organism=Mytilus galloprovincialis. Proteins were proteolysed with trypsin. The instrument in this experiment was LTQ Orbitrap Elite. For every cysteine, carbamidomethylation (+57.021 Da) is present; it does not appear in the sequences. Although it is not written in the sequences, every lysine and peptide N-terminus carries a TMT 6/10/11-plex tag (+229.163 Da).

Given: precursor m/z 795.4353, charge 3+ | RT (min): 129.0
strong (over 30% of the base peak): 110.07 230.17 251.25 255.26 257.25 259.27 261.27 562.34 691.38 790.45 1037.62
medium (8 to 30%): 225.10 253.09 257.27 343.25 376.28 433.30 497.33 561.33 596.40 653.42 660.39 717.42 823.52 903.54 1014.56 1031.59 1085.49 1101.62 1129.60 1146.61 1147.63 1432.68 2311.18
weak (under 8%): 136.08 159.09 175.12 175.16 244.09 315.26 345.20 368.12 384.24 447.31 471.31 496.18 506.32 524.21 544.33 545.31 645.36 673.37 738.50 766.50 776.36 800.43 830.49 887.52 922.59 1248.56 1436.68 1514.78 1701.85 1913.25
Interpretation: M(+15.99)ALVGLGVDHDQLVEEGK
Probability correct: 99%
Chemical formula: C98[13C]8H176N24[15N]2O33S | Monoisotopic mass: 2383.2823 Da | Mass error: +0.7 ppm | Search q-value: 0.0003
Peak labels: 376.28 is y1, 433.30 is y2, 562.34 is y3, 691.38 is y4, 790.45 is y5, 903.54 is y6, 1031.59 is y7, 1146.61 is y8, 561.33 is b3, 660.39 is b4, 717.42 is b5, 830.49 is b6, 887.52 is b7, 1101.62 is b9, 544.33 is y3-H2O, 545.31 is y3-NH3, 673.37 is y4-H2O, 1014.56 is y7-NH3, 1129.60 is y8-NH3, 384.24 is b2-CH4SO, 497.33 is b3-CH4SO, 596.40 is b4-CH4SO, 653.42 is b5-CH4SO, 766.50 is b6-CH4SO, 823.52 is b7-CH4SO, 922.59 is b8-CH4SO, 1037.62 is b9-CH4SO, 368.12 is int. DHD, 496.18 is int. DHDQ, 110.07 is imm. H, 230.17 is tag ion